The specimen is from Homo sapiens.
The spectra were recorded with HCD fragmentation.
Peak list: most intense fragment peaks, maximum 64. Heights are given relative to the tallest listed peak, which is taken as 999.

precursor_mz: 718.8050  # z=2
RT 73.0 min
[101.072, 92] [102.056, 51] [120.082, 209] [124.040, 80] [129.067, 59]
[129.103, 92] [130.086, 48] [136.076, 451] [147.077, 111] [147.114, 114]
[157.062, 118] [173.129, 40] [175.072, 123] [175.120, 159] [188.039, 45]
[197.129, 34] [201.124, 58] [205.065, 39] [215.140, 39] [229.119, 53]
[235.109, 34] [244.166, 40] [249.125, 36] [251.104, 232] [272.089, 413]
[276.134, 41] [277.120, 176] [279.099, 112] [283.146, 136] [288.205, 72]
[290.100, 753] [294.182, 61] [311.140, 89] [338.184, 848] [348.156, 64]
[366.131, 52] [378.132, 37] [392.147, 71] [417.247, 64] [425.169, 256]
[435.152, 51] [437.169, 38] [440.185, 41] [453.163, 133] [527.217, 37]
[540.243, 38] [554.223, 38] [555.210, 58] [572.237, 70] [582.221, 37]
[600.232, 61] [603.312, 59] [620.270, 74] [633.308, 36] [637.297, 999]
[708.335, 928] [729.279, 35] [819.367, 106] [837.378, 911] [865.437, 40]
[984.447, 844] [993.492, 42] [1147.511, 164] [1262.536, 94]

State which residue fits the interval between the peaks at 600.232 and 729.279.
The observed gap, 129.047, agrees with the residue mass of glutamine (Q) with deamidation, 129.043.

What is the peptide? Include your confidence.
SSDYFQ[Deamidated]APSDYR
Confidence in the match: near certain, 99%
Runners-up: none close

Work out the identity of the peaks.
ion	m/z
y1	175.120
y2	338.184
y4	540.243
y5	637.297
y6	708.335
y7	837.378
y8	984.447
y9	1147.511
y10	1262.536
b2	175.072
b3	290.100
b4	453.163
b5	600.232
b6	729.279
y5-NH3	620.270
y7-H2O	819.367
b2-H2O	157.062
b3-H2O	272.089
b4-H2O	435.152
b5-H2O	582.221
a2	147.077
a4	425.169
a5	572.237
FQ[Deamidated]-CO internal	249.125
DY-CO internal	251.104
FQ[Deamidated] internal	277.120
DY internal	279.099
YF-CO internal	283.146
YF internal	311.140
FQ[Deamidated]A internal	348.156
SDY internal	366.131
YFQ[Deamidated] internal	440.185
DYFQ[Deamidated] internal	555.210
immonium F	120.082
immonium Y	136.076